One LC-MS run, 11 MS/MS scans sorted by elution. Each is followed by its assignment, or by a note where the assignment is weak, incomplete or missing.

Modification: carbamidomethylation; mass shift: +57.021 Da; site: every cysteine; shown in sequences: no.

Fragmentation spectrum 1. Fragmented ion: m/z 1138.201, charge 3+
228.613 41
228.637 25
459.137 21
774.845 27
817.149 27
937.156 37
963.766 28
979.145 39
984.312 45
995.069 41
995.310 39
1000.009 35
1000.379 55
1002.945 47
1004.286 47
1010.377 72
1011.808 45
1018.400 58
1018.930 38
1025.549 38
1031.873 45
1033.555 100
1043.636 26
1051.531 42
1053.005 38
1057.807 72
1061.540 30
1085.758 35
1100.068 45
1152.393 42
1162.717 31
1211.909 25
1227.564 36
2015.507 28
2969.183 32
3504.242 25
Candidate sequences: not identified

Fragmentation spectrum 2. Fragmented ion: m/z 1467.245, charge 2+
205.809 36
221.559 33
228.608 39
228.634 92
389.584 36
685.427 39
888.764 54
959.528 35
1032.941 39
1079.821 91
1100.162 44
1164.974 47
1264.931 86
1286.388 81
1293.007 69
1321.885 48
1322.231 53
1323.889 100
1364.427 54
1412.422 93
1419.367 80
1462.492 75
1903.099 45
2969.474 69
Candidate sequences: none found

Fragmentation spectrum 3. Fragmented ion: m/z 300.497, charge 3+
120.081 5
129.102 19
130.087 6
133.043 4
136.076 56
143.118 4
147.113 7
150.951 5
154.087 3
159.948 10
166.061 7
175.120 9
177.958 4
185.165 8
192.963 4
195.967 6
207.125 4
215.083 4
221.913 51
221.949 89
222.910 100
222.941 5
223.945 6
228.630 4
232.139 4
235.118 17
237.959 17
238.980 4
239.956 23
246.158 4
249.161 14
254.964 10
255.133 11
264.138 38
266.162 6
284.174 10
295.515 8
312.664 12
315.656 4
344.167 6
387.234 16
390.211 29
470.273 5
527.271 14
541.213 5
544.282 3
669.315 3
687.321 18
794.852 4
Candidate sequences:
#1 IVGCSVHK - 0.90
Assigned peaks:
ion	m/z
y1-H2O	129.102
y1-NH3	130.087
immonium C(cam)	133.043
y1	147.113
a2	185.165
y2-H2O	266.162
y2	284.174
y5++	315.656
y6++	344.167
y4	470.273
y6-H2O	669.315
y6	687.321

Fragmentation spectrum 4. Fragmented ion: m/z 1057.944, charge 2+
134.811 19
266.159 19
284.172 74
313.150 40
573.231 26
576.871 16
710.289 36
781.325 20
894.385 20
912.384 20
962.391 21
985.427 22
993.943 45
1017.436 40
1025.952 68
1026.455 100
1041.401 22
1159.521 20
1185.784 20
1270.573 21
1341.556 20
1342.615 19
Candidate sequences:
#1 PSQMEHAMETM(ox)M(ox)FTFHK - 0.70
#2 PSQMEHAM(ox)ETM(ox)MFTFHK - 0.10
#3 PSQMEHAM(ox)ETMM(ox)FTFHK - 0.10
The doubt is over which residue is modified.
Assigned peaks (top candidate):
ion	m/z
y2-H2O	266.159
y2	284.172
b3	313.150
b5	573.231
b6	710.289
b7	781.325
b9	1041.401

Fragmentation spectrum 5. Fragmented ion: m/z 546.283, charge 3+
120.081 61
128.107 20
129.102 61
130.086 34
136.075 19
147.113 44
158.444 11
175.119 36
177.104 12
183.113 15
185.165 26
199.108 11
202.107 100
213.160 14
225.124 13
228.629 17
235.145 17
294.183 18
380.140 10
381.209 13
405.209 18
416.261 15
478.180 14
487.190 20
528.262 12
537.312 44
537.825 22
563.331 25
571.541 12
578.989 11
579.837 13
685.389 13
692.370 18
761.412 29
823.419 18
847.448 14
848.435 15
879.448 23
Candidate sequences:
#1 KLVSQEEMEFIQR - 0.95
Assigned peaks:
ion	m/z
immonium F	120.081
y1	175.119
y3	416.261
y4	563.331
b6	685.389
y5	692.370
y6	823.419

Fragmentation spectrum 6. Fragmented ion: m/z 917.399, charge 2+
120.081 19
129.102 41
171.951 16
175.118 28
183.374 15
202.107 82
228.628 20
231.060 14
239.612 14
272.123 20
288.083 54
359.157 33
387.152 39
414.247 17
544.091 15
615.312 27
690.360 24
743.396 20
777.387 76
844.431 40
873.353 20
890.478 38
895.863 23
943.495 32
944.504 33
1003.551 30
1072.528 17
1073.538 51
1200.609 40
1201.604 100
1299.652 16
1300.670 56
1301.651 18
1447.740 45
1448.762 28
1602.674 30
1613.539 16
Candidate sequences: unidentified
Some peaks fit a peptide that may have been co-isolated: DDGVFVQEVTQNSPAAR (2+), giving y1 175.118, b2 231.060, b3 288.083, b4 387.152, y4 414.247, y8 844.431, y9 943.495

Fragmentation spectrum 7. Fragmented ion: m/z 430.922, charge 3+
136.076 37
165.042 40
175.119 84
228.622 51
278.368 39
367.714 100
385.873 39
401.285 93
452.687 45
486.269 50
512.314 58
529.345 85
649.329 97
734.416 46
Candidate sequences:
#1 TLRDYLQLLR - 0.90
Assigned peaks:
ion	m/z
immonium Y	136.076
y1	175.119
y3	401.285
b4	486.269
y4-NH3	512.314
y4	529.345
b5	649.329

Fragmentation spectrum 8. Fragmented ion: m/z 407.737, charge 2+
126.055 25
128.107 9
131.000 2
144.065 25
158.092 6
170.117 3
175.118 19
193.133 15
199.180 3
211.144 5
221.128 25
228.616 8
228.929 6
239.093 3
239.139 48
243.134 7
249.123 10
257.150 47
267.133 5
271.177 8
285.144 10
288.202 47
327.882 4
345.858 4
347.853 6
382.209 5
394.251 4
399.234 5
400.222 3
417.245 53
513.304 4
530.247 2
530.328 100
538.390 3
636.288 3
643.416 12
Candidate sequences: no peptide assigned

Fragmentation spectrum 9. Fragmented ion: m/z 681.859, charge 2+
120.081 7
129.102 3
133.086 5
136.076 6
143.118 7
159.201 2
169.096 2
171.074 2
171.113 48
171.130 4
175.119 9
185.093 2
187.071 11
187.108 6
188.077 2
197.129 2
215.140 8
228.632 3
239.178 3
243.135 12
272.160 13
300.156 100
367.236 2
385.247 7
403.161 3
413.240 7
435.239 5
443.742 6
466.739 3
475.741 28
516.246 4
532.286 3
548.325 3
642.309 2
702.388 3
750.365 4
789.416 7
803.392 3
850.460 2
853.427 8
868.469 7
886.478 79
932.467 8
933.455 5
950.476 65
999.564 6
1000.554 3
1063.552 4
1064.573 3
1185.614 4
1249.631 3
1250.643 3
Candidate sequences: no reliable match

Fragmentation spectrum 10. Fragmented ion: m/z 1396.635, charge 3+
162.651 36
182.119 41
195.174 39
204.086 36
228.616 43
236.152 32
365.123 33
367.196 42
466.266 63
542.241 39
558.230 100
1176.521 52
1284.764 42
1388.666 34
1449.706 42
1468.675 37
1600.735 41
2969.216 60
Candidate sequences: none found

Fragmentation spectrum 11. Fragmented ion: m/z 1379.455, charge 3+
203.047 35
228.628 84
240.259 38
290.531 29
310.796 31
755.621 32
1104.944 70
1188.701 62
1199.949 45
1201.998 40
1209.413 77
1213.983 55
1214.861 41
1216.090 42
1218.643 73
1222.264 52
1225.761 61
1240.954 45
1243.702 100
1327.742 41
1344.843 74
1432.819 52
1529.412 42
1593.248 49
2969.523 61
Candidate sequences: no reliable match

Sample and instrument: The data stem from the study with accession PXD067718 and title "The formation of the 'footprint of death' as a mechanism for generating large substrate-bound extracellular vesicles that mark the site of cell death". Species of origin: Homo sapiens. The peptides result from digestion with trypsin. Instrument and fragmentation method: Orbitrap Eclipse, HCD.